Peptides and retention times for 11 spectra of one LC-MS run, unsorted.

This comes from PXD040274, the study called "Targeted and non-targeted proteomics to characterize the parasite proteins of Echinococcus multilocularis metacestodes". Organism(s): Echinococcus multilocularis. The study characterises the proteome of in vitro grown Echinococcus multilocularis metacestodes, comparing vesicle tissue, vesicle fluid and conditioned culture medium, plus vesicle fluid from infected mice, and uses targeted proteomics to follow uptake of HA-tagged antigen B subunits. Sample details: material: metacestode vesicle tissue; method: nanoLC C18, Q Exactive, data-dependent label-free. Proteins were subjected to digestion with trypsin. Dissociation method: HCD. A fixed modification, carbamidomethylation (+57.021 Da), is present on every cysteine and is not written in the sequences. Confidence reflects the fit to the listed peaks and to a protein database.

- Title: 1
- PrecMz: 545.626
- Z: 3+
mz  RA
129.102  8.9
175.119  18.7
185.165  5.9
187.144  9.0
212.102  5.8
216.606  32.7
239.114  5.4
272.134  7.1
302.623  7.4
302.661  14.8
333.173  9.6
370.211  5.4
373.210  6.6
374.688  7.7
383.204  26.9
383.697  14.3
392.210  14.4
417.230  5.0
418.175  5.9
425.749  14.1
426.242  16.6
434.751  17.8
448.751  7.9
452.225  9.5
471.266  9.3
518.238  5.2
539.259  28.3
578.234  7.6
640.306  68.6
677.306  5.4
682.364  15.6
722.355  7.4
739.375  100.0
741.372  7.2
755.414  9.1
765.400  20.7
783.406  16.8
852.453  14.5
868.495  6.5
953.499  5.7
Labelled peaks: {"y1": 175.119, "y3": 452.225, "y4": 539.259, "y5": 640.306, "y6": 739.375, "y7": 852.453, "y8": 953.499, "b4": 471.266, "b6": 682.364, "b7": 783.406, "b7(2+)": 392.210, "b8(2+)": 448.751, "y2-NH3": 272.134, "y6-NH3": 722.355, "b6-NH3(2+)": 333.173, "b7-H2O": 765.400, "b7-H2O(2+)": 383.204, "b7-NH3(2+)": 383.697, "a7": 755.414, "PN internal": 212.102}
Assignment: KRGEPNTIVTSYNR, 0.99
tR = 17.9 min

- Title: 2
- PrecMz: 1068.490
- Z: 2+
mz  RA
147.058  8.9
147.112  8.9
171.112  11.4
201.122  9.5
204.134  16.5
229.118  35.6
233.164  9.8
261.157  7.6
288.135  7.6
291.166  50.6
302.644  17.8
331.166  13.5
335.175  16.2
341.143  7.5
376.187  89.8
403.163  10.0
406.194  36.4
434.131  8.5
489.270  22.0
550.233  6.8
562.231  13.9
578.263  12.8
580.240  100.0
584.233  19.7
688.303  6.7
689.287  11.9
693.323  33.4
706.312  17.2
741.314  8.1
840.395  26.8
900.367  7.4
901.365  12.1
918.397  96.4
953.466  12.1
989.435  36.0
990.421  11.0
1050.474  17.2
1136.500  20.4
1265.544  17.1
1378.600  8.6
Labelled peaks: {"y1": 147.112, "y2": 204.134, "y3": 335.175, "y5": 578.263, "y6": 706.312, "y8": 918.397, "y9": 989.435, "y10": 1136.500, "y11": 1265.544, "b2": 171.112, "y6-H2O": 688.303, "y6-NH3": 689.287, "y8-NH3": 901.365, "b8-NH3": 741.314, "PDQ internal": 341.143, "PDQNE internal": 584.233}
Assignment: VATNSNGNIEFAPDQNEMGK, 0.99
tR = 27.1 min

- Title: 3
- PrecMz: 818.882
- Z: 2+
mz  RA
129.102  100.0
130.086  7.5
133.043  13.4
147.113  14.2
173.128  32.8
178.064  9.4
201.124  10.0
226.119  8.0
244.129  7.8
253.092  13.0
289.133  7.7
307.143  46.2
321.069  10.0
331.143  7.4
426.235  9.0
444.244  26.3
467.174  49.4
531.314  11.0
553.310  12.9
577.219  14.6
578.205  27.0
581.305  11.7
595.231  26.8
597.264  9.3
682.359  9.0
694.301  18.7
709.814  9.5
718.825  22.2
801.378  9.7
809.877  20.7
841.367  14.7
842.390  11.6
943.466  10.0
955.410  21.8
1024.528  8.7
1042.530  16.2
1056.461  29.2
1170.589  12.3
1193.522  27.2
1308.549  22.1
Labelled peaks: {"y1": 147.113, "y2": 307.143, "y3": 467.174, "y4": 595.231, "y5": 694.301, "y6": 841.367, "y7": 955.410, "y8": 1056.461, "y9": 1193.522, "y9(2+)": 597.264, "y10": 1308.549, "y11(2+)": 718.825, "b2": 201.124, "b4": 444.244, "b5": 581.305, "b6": 682.359, "b8": 943.466, "b9": 1042.530, "b10": 1170.589, "y1-H2O": 129.102, "y1-NH3": 130.086, "y2-H2O": 289.133, "y4-H2O": 577.219, "y4-NH3": 578.205, "y11-H2O(2+)": 709.814, "b4-H2O": 426.235, "b9-H2O": 1024.528, "a2": 173.128, "a5": 553.310, "p-H2O(2+)": 809.877, "KD internal": 244.129, "DH internal": 253.092, "CC internal": 321.069, "Imm-C(cam)": 133.043}
Assignment: SLKDHTNFVQCCK, 0.99
tR = 18.3 min

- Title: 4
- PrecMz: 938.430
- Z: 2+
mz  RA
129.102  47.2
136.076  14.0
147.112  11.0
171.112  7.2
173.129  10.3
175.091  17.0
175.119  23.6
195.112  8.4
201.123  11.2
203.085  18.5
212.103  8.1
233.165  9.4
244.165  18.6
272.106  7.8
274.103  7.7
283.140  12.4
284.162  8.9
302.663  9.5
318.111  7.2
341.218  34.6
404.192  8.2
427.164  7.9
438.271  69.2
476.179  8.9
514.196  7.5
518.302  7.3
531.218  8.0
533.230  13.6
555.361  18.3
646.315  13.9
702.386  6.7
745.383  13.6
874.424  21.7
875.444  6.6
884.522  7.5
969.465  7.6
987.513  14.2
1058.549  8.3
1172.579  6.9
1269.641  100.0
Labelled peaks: {"y1": 175.119, "y3": 404.192, "y4": 533.230, "y5": 646.315, "y6": 745.383, "y7": 874.424, "y8": 987.513, "y9": 1058.549, "y10": 1172.579, "y11": 1269.641, "b2": 203.085, "b5": 476.179, "a2": 175.091, "PN internal": 212.103, "ADS internal": 274.103, "PNA internal": 283.140, "MAD internal": 318.111}
Assignment: AMADSMPNAIEVIENDR, 0.99
tR = 38.9 min

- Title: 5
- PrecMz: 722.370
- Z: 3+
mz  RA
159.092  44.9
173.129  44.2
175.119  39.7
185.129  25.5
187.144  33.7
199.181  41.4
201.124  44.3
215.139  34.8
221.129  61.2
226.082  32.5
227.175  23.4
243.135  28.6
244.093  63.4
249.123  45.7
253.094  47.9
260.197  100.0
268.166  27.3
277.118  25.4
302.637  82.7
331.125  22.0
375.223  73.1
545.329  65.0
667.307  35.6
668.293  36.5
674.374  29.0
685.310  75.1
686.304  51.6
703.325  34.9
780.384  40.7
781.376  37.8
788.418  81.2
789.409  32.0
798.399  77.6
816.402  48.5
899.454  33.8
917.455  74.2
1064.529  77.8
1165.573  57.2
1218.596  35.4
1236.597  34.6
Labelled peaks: {"y2": 260.197, "y3": 375.223, "y5": 545.329, "y6": 674.374, "y7": 788.418, "y8": 917.455, "y9": 1064.529, "y10": 1165.573, "y11": 1236.597, "b2": 201.124, "b7": 703.325, "b8": 816.402, "y8-H2O": 899.454, "y11-H2O": 1218.596, "b7-H2O": 685.310, "b7-NH3": 686.304, "b8-H2O": 798.399, "a2": 173.129, "IA internal": 185.129, "TI-CO internal": 187.144, "II-CO internal": 199.181, "TI internal": 215.139, "TF-CO internal": 221.129, "NE-H2O internal": 226.082, "II internal": 227.175, "NE internal": 244.093, "TF internal": 249.123, "FE internal": 277.118, "SNE internal": 331.125}
Assignment: LSNESATIIATFENEGIDLK, 0.99
tR = 44.8 min

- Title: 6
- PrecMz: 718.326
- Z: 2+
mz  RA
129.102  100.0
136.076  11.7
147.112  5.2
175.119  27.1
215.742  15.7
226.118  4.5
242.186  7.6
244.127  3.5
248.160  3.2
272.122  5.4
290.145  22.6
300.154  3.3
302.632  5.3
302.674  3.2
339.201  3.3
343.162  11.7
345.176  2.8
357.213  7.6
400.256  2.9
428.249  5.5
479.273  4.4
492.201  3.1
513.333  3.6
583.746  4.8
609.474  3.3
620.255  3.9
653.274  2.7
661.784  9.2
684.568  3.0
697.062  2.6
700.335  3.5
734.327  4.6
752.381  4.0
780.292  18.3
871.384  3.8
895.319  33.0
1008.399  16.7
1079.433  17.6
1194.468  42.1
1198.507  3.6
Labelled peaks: {"y1": 175.119, "y2": 290.145, "y4": 492.201, "y5": 620.255, "y6": 780.292, "y7": 895.319, "y8": 1008.399, "y9": 1079.433, "y10": 1194.468, "y11(2+)": 661.784, "b2": 242.186, "b3": 357.213, "b4": 428.249, "y11-NH3(2+)": 653.274, "b3-H2O": 339.201, "a4": 400.256, "KD internal": 244.127, "DAI internal": 300.154}
Assignment: LKDAIDCQSDDR, 0.99
tR = 16.1 min

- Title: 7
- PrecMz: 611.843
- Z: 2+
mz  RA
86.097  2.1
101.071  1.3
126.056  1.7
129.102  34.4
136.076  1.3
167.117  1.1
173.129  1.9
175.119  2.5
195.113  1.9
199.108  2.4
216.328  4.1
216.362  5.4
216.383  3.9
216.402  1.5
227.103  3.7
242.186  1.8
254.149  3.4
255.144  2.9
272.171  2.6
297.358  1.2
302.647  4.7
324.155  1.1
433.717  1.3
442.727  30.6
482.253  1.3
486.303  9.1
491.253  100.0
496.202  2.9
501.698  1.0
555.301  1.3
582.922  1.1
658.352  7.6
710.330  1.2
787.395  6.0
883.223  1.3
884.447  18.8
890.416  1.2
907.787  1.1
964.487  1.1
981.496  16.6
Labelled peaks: {"y1": 175.119, "y2": 272.171, "y4": 486.303, "y6": 658.352, "y7": 787.395, "y8": 884.447, "y8(2+)": 442.727, "y9": 981.496, "y9(2+)": 491.253, "y10(2+)": 555.301, "b2": 242.186, "y2-NH3": 255.144, "y8-H2O(2+)": 433.717, "y9-H2O(2+)": 482.253, "PP-CO internal": 167.117, "PP internal": 195.113, "PE-CO internal": 199.108, "PE internal": 227.103, "PPE internal": 324.155, "PPEGD internal": 496.202, "Imm-L/I": 86.097}
Assignment: LKPPEGDTLPR, 0.99
tR = 21.2 min

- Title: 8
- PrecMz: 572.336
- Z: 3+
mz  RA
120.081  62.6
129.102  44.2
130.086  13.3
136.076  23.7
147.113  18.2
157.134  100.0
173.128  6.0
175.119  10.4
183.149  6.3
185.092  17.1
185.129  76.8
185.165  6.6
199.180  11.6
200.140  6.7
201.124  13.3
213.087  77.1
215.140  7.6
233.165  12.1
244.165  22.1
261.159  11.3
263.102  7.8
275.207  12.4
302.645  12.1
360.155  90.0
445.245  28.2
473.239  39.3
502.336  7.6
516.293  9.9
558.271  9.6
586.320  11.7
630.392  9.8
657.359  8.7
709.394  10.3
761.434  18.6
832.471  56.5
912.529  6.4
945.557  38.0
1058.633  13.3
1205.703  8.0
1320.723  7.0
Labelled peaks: {"y1": 147.113, "y2": 275.207, "y4": 502.336, "y5": 630.392, "y6": 761.434, "y7": 832.471, "y8": 945.557, "y9": 1058.633, "y10": 1205.703, "y11": 1320.723, "y12(2+)": 709.394, "b2": 185.129, "b6": 657.359, "y1-H2O": 129.102, "y1-NH3": 130.086, "a2": 157.134, "PD-CO internal": 185.092, "PD internal": 213.087, "FL-CO internal": 233.165, "FL internal": 261.159, "DF internal": 263.102, "PDF internal": 360.155, "IPDF internal": 473.239, "PDFLI internal": 586.320, "Imm-F": 120.081}
Assignment: ALIPDFLIAMQNIKK, 0.99
tR = 46.7 min

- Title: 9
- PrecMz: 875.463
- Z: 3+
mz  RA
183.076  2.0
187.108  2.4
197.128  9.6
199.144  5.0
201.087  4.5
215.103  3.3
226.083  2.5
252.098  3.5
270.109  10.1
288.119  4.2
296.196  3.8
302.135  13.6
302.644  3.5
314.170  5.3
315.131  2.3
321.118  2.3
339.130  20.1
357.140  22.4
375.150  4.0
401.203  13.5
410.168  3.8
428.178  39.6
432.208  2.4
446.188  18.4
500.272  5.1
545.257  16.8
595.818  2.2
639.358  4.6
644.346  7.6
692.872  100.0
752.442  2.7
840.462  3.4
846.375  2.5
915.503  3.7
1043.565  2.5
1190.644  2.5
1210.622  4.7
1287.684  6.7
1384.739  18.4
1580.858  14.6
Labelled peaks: {"y5": 639.358, "y6": 752.442, "y7": 915.503, "y8": 1043.565, "y9(2+)": 595.818, "y10": 1287.684, "y10(2+)": 644.346, "y11": 1384.739, "y11(2+)": 692.872, "y13": 1580.858, "y14(2+)": 840.462, "b2": 201.087, "b3": 288.119, "b4": 375.150, "b5": 446.188, "b6": 545.257, "b2-H2O": 183.076, "b3-H2O": 270.109, "b4-H2O": 357.140, "b5-H2O": 428.178, "VS internal": 187.108, "VP internal": 197.128, "VV internal": 199.144, "DV internal": 215.103, "VVP internal": 296.196, "VSD internal": 302.135, "DVV internal": 314.170, "VSDV internal": 401.203}
Assignment: [+42.0106]-ASSSAVSDVVVPVPPFQYLHVLDR, 0.99
tR = 49.4 min

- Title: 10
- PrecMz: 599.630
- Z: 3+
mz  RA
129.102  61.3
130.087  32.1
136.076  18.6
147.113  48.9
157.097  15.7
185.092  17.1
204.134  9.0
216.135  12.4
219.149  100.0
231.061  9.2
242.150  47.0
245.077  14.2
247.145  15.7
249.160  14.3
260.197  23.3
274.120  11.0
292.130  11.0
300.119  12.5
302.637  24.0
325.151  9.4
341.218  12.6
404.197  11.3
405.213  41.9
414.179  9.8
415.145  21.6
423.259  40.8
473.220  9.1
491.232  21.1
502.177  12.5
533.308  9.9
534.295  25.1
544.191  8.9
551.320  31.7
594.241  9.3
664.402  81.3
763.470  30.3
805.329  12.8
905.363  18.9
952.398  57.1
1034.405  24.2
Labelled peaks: {"y1": 147.113, "y2": 260.197, "y3": 423.259, "y4": 551.320, "y5": 664.402, "y6": 763.470, "b2": 216.135, "b4": 404.197, "b5": 491.232, "b9": 905.363, "b10": 1034.405, "y1-H2O": 129.102, "y1-NH3": 130.087, "y4-H2O": 533.308, "y4-NH3": 534.295, "b5-H2O": 473.220, "SP-CO internal": 157.097, "SP internal": 185.092, "DD internal": 231.061, "LQ internal": 242.150, "DE internal": 245.077, "QY internal": 292.130, "PSD internal": 300.119, "VLQ internal": 341.218, "LQY internal": 405.213, "PSDD internal": 415.145, "PSDDE internal": 544.191, "Imm-Y": 136.076}
Assignment: SKGMSPSDDEVLQYIK, 0.99
tR = 32.1 min

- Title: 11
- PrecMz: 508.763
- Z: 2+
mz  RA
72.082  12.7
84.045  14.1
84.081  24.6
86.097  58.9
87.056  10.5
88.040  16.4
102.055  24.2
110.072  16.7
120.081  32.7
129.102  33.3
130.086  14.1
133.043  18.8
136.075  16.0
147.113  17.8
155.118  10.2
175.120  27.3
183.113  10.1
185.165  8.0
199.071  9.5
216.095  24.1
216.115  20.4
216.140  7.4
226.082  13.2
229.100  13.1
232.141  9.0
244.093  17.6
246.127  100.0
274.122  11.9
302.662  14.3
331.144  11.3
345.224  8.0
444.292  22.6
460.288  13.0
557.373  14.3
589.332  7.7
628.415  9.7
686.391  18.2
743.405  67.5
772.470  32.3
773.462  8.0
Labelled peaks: {"y1": 175.120, "y4": 460.288, "y5": 589.332, "y6": 686.391, "y7": 743.405, "b2": 274.122, "b3": 331.144, "a1": 133.043, "a2": 246.127, "Imm-V": 72.082, "Imm-E-H2O": 84.045, "Imm-L/I": 86.097, "Imm-E": 102.055}
Assignment: CLGPEVVSR, 0.99
Likely co-fragmented peptide: NEGSAIVIGR (2+, m/z 508.28): y2 232.141, b2 244.093, y3 345.224, y4 444.292, y6 628.415, y8 772.470
tR = 21.6 min